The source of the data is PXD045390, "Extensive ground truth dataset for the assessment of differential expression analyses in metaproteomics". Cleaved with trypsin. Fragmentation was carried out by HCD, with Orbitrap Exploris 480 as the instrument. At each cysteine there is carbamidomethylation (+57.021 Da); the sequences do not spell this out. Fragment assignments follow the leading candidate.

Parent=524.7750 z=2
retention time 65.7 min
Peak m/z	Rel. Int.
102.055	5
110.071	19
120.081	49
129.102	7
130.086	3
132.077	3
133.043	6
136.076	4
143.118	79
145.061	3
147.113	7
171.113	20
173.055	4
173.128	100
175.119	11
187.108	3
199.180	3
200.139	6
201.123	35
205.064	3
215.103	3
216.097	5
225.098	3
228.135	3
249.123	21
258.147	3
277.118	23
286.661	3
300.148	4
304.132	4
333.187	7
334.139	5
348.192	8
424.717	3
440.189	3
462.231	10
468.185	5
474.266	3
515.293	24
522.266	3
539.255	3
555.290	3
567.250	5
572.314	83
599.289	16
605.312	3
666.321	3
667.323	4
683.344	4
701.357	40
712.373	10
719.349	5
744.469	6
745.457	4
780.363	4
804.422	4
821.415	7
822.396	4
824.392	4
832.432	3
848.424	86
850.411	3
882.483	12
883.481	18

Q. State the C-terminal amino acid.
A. The residue is arginine (R).

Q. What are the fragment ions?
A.
175.119: y1 +R
515.293: y5
258.147: y5++
572.314: y6 +G
286.661: y6++
701.357: y7 +E
848.424: y8 +F
424.717: y8++
201.123: b2 +SI
348.192: b3 +F
555.290: y6-NH3
683.344: y7-H2O
173.128: a2
145.061: int(GS)
187.108: int(SV)
249.123: int(FE-CO)
277.118: int(FE)
334.139: int(FEG)
102.055: E immonium
120.081: F immonium

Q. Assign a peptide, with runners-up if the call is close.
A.
1. SIFEGPGSVR | near certain
Likely co-fragmented peptide: AVDGASHVVNCVGILHETGR, 4+, precursor 523.52. Ions: b2 171.113, y3 333.187, y4 462.231, y5 599.289, y6 712.373, y8 882.483